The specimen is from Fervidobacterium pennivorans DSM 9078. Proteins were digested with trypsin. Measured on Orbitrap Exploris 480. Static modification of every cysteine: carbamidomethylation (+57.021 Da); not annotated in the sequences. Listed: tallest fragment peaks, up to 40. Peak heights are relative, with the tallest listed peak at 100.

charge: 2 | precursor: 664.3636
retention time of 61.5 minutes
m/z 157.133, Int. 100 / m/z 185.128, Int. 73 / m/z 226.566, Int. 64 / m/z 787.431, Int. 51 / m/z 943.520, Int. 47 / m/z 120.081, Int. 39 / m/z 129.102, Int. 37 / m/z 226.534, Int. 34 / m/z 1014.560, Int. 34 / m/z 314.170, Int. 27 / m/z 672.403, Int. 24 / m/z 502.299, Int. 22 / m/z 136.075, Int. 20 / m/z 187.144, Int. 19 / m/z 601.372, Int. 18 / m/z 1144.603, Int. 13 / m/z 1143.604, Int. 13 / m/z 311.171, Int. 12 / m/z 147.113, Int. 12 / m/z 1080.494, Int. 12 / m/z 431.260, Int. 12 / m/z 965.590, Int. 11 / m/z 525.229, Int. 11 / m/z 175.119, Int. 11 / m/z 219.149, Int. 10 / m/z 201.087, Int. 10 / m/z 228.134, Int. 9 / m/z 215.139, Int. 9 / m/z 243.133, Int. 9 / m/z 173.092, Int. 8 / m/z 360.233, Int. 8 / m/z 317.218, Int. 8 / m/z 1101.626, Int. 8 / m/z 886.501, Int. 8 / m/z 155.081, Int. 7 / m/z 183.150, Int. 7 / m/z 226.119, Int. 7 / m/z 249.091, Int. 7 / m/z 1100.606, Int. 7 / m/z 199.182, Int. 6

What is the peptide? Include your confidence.
ALEAGVDAVANAVK - firm

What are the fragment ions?
147.113 is y1 | 317.218 is y3 | 431.260 is y4 | 502.299 is y5 | 601.372 is y6 | 672.403 is y7 | 787.431 is y8 | 886.501 is y9 | 943.520 is y10 | 1014.560 is y11 | 1143.604 is y12 | 185.128 is b2 | 314.170 is b3 | 129.102 is y1-18 | 157.133 is a2 | 173.092 is internal-EA-28 | 201.087 is internal-EA | 215.139 is internal-LE-28 | 228.134 is internal-AGV | 243.133 is internal-LE | 1144.603 is y12 isotope